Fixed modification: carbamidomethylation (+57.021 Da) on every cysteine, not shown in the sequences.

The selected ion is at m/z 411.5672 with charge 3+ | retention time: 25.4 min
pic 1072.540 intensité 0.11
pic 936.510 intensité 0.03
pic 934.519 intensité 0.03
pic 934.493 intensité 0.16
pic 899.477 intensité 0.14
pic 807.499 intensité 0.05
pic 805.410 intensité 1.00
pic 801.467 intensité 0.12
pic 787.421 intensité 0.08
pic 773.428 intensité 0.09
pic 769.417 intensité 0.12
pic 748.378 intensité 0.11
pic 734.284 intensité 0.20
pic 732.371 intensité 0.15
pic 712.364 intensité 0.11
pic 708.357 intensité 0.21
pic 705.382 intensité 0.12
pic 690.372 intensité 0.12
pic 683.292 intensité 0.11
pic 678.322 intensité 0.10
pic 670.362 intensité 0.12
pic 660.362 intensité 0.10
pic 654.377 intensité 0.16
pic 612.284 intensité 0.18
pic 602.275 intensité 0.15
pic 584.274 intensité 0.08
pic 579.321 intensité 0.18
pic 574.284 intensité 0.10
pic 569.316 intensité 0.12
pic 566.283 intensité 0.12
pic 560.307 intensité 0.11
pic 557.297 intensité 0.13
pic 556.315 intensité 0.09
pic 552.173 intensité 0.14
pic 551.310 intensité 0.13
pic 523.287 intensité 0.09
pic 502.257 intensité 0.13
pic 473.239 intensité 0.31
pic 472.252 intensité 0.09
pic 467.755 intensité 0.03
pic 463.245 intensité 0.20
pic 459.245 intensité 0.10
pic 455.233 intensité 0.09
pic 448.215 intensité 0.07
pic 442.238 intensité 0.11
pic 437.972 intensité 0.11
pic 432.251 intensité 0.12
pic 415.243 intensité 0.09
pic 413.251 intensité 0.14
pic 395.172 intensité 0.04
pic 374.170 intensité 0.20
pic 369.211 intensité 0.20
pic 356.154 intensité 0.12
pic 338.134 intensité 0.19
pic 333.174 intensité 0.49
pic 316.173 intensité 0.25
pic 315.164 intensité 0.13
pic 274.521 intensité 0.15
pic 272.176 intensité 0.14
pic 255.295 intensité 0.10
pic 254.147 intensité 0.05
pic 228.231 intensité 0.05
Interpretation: LSVKPEFVEGK [very strong]
Elemental formula: C57H93N13O17; Precursor mass error: -1.2 ppm; Protein's organism: Brucella abortus; Observed mass: 1231.680 Da; Stretches of unproven order: S2-K4, E9-K11
Fragment assignments:
315.164 → y3-H2O
333.174 → y3
374.170 → internal PEF
432.251 → y4
473.239 → internal PEFV
551.310 → y10-H2O++
560.307 → y10++
579.321 → y5
654.377 → b6
708.357 → y6
805.410 → y7

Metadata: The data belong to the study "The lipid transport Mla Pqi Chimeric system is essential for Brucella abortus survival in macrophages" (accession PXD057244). The sample was obtained from Brucella abortus. Recorded for this sample: material: cell lysate; extract: Strep-tag affinity pull-down of MpcA (MagStrep XT beads). Digestion: trypsin. Spectrometer: timsTOF Pro.